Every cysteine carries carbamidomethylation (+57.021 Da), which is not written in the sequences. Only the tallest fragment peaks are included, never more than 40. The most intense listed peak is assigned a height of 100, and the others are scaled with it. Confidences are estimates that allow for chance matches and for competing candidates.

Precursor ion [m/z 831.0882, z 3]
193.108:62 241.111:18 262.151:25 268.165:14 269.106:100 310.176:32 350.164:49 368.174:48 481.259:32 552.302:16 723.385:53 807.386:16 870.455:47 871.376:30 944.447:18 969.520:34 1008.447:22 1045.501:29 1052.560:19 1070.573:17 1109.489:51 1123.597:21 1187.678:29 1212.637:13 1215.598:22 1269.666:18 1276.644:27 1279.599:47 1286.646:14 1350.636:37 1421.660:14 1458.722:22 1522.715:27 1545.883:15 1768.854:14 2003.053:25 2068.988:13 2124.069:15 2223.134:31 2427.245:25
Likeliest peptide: HMVLLEFVTAAGITHGM(+15.99)DELYK
Reliability: 90%
PTMs: oxidation on M17
Cleavages seen: 15 of 21
Protein: Green fluorescent protein (GFP, P42212)
Position in protein: 217-238
Taxon: Aequorea victoria
Observed mass: 2490.243 Da
Order not fixed by the main ion series: H1-M2, L5-E6, H15-D18, Y21-K22
Marked peaks: a2 241.111, b2 269.106, y2 310.176, b3-H2O 350.164, b3 368.174, b4 481.259, y4 552.302, b6 723.385, y7-CH4SO 807.386, b7 870.455, y8-CH4SO 944.447, b8 969.520, y8 1008.447, b9-H2O 1052.560, b9 1070.573, y9 1109.489, b10-H2O 1123.597, b11 1212.637, y11-CH4SO 1215.598, b12 1269.666, y11 1279.599, y12 1350.636, y13 1421.660, y14-CH4SO 1458.722, y14 1522.715, y16 1768.854, b19 2068.988, y19 2124.069, y20 2223.134

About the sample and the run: Organism: Homo sapiens. Protein cleavage by trypsin. The fragmentation method was HCD, and the measurements were made on Q Exactive.